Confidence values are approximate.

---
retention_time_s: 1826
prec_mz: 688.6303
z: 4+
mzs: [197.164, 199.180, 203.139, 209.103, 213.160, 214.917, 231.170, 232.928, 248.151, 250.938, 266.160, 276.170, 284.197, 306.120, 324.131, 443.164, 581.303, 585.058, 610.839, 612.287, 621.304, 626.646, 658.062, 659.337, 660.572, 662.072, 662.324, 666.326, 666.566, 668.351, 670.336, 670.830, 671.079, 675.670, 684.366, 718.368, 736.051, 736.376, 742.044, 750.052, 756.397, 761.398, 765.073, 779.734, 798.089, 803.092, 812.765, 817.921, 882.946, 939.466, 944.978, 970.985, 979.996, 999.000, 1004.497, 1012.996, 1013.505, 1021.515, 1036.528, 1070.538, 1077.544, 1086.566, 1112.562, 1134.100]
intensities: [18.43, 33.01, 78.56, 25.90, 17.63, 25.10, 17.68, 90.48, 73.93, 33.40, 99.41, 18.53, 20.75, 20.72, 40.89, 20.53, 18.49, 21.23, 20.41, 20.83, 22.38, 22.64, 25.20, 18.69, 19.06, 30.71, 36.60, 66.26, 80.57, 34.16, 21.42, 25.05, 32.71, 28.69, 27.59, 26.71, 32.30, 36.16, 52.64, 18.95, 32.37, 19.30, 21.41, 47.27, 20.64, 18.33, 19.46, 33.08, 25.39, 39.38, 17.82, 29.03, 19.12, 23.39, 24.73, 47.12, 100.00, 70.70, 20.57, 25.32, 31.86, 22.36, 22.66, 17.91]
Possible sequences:
  HKSEVAHRFKDLGEENFKALVLIA (prob. 0.99)
Mods: none
Precursor mass error: +1.9 ppm
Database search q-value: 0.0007
Observed mass: 2750.492 Da
Stretches of unproven order: H1-K2, S3-V5, A6-K10, L12-E14, E15-N16, I23-A24
Peak labels:
203.139: y2 +IA
266.160: b2 +HK
581.303: b5 +SEV
610.839: b10^2+
668.351: b11^2+ +D
817.921: b14^2+ +LGE
939.466: b16^2+ +EN
626.646: b16^3+
1012.996: b17^2+ +F
675.670: b17^3+
718.368: b18^3+ +K
1112.562: b19^2+ +A
742.044: b19^3+
779.734: b20^3+ +L
812.765: b21^3+ +V
248.151: b2-H2O
659.337: b11-H2O^2+
1004.497: b17-NH3^2+
684.366: precursor-NH3^4+
284.197: int(ALV)
1013.505: b17^2+ 13C

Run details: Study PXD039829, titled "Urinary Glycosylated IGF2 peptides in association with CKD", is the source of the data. The sample comes from Homo sapiens. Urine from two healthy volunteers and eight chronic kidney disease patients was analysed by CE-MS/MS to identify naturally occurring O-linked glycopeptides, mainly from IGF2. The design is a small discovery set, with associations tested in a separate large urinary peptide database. Experimental condition: material: urine; method: CE-MS/MS, Orbitrap Velos, positive mode, HCD. The analysis was done without digesting the sample with a protease.